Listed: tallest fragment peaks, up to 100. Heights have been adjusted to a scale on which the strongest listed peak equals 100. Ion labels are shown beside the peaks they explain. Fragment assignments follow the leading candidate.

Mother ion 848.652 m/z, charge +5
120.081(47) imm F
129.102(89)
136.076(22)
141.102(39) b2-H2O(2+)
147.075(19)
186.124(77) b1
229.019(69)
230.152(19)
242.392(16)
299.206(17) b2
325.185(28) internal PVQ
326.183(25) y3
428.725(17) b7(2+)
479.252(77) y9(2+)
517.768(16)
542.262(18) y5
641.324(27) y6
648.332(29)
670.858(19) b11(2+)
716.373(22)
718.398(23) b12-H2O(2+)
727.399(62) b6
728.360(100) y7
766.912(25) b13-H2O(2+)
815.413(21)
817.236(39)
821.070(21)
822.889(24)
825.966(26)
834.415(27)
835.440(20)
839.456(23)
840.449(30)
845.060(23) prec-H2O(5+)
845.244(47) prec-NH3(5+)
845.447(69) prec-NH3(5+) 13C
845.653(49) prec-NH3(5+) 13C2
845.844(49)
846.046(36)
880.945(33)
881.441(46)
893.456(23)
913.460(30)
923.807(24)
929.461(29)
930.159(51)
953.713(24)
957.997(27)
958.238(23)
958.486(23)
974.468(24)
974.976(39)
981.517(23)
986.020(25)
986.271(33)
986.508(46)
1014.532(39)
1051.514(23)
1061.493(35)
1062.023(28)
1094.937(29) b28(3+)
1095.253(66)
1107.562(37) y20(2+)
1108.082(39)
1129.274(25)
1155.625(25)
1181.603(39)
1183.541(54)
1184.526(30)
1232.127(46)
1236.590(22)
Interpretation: (cam)-KLLEGEENRITIPVQTFSNLQIRETSLDTKSVSEGHL, very low, 25% or K(cam)LLEGEENRITIPVQTFSNLQIRETSLDTKSVSEGHL, very low, 10%
Observed mass: 4238.224 Da

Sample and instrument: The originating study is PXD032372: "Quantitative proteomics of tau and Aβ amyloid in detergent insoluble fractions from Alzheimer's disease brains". The sample was prepared from Homo sapiens. Experimental condition: material: frontal cortex; clinical group: Alzheimer's disease. Protease for the digest: Lys-N. How were the spectra acquired? On Orbitrap Eclipse, using HCD.